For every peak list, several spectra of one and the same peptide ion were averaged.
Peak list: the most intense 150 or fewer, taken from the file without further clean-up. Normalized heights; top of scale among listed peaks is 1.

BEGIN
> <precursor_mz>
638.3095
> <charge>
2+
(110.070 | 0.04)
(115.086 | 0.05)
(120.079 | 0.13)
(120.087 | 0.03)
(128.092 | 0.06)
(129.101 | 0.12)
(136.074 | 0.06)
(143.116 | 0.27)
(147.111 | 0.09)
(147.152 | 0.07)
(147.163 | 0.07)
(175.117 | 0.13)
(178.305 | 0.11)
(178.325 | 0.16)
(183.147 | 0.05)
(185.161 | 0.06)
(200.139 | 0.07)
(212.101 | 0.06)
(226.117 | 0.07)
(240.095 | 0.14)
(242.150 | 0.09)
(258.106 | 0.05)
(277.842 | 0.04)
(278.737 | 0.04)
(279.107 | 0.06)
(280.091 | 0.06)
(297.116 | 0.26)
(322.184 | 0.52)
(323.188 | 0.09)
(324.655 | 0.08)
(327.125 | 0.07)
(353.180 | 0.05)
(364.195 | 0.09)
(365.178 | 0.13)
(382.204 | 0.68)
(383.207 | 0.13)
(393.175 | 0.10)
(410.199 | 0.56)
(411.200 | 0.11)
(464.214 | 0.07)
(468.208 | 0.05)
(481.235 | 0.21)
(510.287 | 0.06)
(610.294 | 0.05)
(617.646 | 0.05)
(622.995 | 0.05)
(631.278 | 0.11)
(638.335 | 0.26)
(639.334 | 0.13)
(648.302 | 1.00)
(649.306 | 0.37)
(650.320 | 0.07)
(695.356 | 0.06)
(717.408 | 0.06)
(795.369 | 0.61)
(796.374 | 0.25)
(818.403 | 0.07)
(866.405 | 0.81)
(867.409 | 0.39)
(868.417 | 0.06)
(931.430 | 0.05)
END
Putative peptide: E[-18.0106]QGIAFPNDFR (prob. 0.99)
Modified residues: cyclisation to pyroglutamate on E1 | Calculated mass: 1274.6044 Da | Intensity explained: 73% | Cleavages seen: 7 of 10 | Protein match: Lysine--tRNA ligase (lysS, P0A8N3) | Residues: 31-41
Peak annotations:
- imm(F), 120.08
- y1, 175.12
- a2, 212.10
- b2, 240.10
- int GIA, 242.15
- b3-H2O, 279.11
- b3-NH3, 280.09
- b3, 297.12
- y2, 322.18
- y2 M+1, 323.19
- y5²⁺, 324.66
- int PND, 327.13
- a4, 382.20
- a4 M+1, 383.21
- b4-NH3, 393.18
- b4, 410.20
- b4 M+1, 411.20
- b5-NH3, 464.21
- b5, 481.24
- b6-H2O, 610.29
- y5-NH3, 631.28
- y5, 648.30
- y5 M+1, 649.31
- y5 M+2, 650.32
- y6, 795.37
- y6 M+1, 796.37
- y7, 866.41
- y7 M+1, 867.41
- y7 M+2, 868.42

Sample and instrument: Sample source (organism): Escherichia coli. The fragments were produced by HCD.